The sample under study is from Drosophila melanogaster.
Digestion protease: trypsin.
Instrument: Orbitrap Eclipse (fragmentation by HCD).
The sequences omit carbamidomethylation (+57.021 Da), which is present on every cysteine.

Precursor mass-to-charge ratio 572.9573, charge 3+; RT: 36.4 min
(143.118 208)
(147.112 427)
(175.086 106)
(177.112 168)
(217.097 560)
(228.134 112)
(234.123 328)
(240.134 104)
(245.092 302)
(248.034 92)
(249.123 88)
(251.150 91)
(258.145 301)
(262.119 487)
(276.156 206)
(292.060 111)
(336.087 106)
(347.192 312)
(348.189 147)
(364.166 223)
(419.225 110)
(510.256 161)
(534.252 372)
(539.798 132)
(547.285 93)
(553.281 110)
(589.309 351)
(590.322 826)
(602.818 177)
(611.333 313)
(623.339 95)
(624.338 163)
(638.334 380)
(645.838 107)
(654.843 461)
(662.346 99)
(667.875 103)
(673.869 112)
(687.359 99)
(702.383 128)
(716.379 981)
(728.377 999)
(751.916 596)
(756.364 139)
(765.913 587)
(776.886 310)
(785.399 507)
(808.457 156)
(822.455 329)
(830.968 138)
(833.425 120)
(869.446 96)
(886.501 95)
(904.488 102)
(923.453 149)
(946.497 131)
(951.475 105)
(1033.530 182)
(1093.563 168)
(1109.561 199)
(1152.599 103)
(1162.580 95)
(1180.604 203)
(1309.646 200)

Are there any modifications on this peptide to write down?
Negative.

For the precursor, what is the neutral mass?
Computed: 1715.850 Da. Method: (m/z − 1.00728) × 3.

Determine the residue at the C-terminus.
Lysine, K.

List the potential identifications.
FNFETGRIELYAEK
Estimated confidence: secure, 99%
Not ruled out: nothing close

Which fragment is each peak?
147.112 (y1+) | 276.156 (y2+) | 347.192 (y3+) | 510.256 (y4+) | 623.339 (y5+) | 539.798 (y9++) | 590.322 (y10++) | 654.843 (y11++) | 728.377 (y12++) | 785.399 (y13++) | 262.119 (b2+) | 258.145 (y2-H2O+) | 645.838 (y11-H2O++) | 245.092 (b2-NH3+) | 234.123 (a2+) | 348.189 (internal LYA)

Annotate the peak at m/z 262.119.
m/z 262.119 is due to b2+, that is, the first 2 residues (FN), charge 1+.

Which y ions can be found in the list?
y1, y2, y3, y4, y5, y9, y10, y11, y12 and y13.

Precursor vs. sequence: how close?
The m/z calculates to 572.9579, so the error is -1.1 ppm.